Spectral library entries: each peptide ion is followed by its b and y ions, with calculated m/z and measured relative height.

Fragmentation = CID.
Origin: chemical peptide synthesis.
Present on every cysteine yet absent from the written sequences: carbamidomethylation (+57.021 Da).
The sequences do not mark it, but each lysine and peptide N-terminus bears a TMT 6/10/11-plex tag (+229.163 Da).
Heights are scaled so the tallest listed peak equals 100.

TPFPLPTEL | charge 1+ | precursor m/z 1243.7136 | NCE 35
459.245 26 y4
572.329 2 y5
575.339 43 b3
669.382 40 y6
672.392 6 b4
785.476 98 b5
816.450 6 y7
882.529 2 b6
913.503 100 y8
983.576 13 b7
1112.619 55 b8

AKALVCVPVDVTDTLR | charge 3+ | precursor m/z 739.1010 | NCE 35
301.207 1 b1
329.736 3 b2^2+
365.255 12 b3^2+
389.251 11 y3
421.797 17 b4^2+
471.331 17 b5^2+
504.278 2 y4
508.275 7 y9^2+
551.346 100 b6^2+
557.809 2 y10^2+
600.881 75 b7^2+
605.325 5 y5
649.407 3 b8^2+
658.465 1 b2
687.358 1 y12^2+
698.941 7 b9^2+
704.394 19 y6
729.502 1 b3
756.455 25 b10^2+
805.989 5 b11^2+
819.421 13 y7
842.586 5 b4
856.513 2 b12^2+
914.026 17 b13^2+
918.489 5 y8
941.655 7 b5
958.048 3 y15^2+
964.550 2 b14^2+
1015.542 67 y9
1021.092 1 b15^2+
1101.685 5 b6
1114.610 5 y10
1200.754 8 b7
1274.641 5 y11
1373.709 2 y12

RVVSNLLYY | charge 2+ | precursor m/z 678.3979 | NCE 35
345.145 12 y2
386.271 1 b1
449.787 21 b6^2+
458.229 3 y3
485.340 1 b2
506.329 37 b7^2+
584.408 2 b3
587.861 100 b8^2+
671.440 2 b4
785.483 3 b5
871.456 1 y7
898.567 7 b6
1011.651 27 b7
1174.715 2 b8

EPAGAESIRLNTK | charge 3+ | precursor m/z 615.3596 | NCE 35
359.213 18 b1
376.276 5 y1
477.323 4 y2
487.321 2 y6^2+
527.303 2 b3
530.837 33 y7^2+
570.814 5 b9^2+
584.324 4 b4
591.366 8 y3
595.359 4 y8^2+
627.356 1 b10^2+
630.877 1 y9^2+
655.361 5 b5
659.388 5 y10^2+
694.907 3 y11^2+
704.450 7 y4
734.901 7 b12^2+
743.433 100 y12^2+
784.404 12 b6
871.436 3 b7

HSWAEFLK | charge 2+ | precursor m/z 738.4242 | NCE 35
367.229 39 b1
376.276 45 y1
420.714 1 b5^2+
454.261 29 b2
489.360 28 y2
636.428 64 y3
640.340 24 b3
711.378 24 b4
765.471 40 y4
836.508 64 y5
840.420 47 b5
987.489 31 b6
1022.587 56 y6
1100.573 30 b7
1109.619 100 y7